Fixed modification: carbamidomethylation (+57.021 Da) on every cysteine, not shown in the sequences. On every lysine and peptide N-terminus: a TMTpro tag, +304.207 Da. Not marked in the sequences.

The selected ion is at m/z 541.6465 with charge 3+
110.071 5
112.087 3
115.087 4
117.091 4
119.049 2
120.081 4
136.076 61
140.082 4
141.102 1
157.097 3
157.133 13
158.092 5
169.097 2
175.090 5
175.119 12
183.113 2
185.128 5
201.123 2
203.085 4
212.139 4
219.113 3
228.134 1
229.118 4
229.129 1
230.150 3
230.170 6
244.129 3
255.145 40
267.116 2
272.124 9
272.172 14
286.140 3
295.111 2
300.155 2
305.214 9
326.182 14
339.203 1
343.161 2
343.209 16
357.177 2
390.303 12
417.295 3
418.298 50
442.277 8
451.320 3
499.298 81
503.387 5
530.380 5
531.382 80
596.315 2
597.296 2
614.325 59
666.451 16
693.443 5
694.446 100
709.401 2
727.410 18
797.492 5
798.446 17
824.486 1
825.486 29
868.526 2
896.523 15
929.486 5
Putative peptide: LLYMAIDGVAPR
Conf.: 99%
Modified residues: only the fixed ones; Molecular formula: C68[13C]7H124N16[15N]2O19S; Calculated mass: 1621.9186 Da; Mass error: -0.6 ppm; Backbone bonds with an ion: 11 of 11; Species: Homo sapiens; Neutral mass: 1621.918 Da; Order not fixed by the main ion series: none
Identified fragments: b3+ 694.45, y5+ 499.30, b2+ 531.38, Imm-Y 136.08, y6+ 614.33, b1+ 418.30, y2-NH3+ 255.15, b4+ 825.49, y7+ 727.41, y8+ 798.45, y3+ 343.21, a3+ 666.45, b5+ 896.52, y3-NH3+ 326.18, y2+ 272.17, internal AI-CO 157.13, y1+ 175.12, a1+ 390.30, intact tag 305.21, internal DGV 272.12, y4+ 442.28, a2+ 503.39, internal MA-CO 175.09, a4+ 797.49, internal AI 185.13, y9+ 929.49, y1-NH3+ 158.09, internal MA 203.09, internal ID 229.12, internal GV 157.10, internal IDG 286.14, Imm-R-NH3 112.09, internal YM-CO 267.12, internal AID 300.16, internal DGVA 343.16, y6-H2O+ 596.32, internal AP 169.10, a5+ 868.53, internal AIDG 357.18, y6-NH3+ 597.30, internal ID-CO 201.12, internal YM 295.11, y7-H2O+ 709.40, internal AP-CO 141.10, internal GVA 228.13

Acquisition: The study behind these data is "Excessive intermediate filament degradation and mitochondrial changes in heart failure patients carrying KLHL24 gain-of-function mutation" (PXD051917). Derived from Homo sapiens. The digestion used trypsin. Instrument: Orbitrap Exploris 480 (fragmentation by HCD).